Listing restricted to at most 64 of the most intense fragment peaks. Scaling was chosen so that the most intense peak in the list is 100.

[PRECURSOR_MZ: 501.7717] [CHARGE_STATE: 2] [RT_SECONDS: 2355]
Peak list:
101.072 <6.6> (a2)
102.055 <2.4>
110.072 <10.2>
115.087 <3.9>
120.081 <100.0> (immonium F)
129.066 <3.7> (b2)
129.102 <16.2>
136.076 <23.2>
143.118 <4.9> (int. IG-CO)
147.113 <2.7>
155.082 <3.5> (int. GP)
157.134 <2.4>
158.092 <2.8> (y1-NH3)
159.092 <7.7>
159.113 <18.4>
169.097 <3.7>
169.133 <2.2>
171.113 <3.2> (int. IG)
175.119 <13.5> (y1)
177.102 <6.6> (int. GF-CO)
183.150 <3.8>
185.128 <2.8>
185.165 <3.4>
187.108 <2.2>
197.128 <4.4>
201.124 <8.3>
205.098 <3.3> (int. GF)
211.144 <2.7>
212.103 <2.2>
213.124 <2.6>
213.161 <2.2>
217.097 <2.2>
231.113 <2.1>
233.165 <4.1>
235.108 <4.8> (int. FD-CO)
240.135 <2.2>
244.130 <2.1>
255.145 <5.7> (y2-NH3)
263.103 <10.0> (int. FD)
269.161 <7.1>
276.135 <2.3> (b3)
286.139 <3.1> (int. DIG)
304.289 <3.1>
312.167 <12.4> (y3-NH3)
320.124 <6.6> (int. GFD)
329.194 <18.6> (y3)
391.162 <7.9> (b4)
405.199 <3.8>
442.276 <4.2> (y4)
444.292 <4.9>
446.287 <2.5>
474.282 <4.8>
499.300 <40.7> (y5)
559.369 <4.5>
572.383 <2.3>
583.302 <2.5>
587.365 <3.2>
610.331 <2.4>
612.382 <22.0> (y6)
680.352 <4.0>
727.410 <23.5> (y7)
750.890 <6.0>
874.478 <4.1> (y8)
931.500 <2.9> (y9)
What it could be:
1. AGFDIGIGPR (0.99)
Monoisotopic mass: 1001.5294 Da | Precursor error: -0.6 ppm | Backbone bonds with an ion: 8 of 9 | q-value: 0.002 | Precursor neutral mass: 1001.529 Da | Peptide ends: one end was not made by the enzyme | Stretches of unproven order: G8-P9

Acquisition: Taxon: Macrostomum lignano. Proteolysis: trypsin. Recorded with HCD fragmentation (instrument: Q Exactive).